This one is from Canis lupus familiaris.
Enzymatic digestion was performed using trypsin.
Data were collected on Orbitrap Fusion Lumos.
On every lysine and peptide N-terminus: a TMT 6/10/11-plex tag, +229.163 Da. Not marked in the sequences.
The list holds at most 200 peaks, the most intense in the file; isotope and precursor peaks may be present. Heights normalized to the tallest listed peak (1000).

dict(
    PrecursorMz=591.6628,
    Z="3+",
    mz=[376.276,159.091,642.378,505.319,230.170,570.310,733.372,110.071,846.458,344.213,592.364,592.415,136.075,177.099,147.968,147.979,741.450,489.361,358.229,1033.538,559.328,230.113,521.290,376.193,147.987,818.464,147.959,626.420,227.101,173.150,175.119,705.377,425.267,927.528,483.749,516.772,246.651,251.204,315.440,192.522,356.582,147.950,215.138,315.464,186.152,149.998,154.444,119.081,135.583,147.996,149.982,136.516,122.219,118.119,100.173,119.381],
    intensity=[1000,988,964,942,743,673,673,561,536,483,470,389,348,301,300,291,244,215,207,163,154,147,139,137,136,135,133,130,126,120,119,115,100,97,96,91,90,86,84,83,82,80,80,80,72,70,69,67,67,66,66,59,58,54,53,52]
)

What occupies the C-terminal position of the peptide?
Residue: lysine (K).

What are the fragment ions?
y1+ +K = 376.276, y2+ +E = 505.319, y3+ +H = 642.378, y4+ +V = 741.450, y5+ +W = 927.528, b1+ +N = 344.213, b3+ +PE = 570.310, b4+ +Y = 733.372, b5+ +I = 846.458, a4+ = 705.377, a5+ = 818.464, PE internal = 227.101, imm(H) = 110.071, imm(Y) = 136.075, imm(W) = 159.091, cleaved tag = 230.170

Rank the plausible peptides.
NPEYIWVHEK [0.99]

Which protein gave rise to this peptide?
ATP-dependent RNA helicase (DDX10, A0A8C0NXQ0), residues 270 to 279.

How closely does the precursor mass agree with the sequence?
The calculated value is m/z 591.6627, and the resulting error is +0.2 ppm.

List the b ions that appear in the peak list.
b1, b3, b4 and b5.

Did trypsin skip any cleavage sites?
Missed cleavages: none.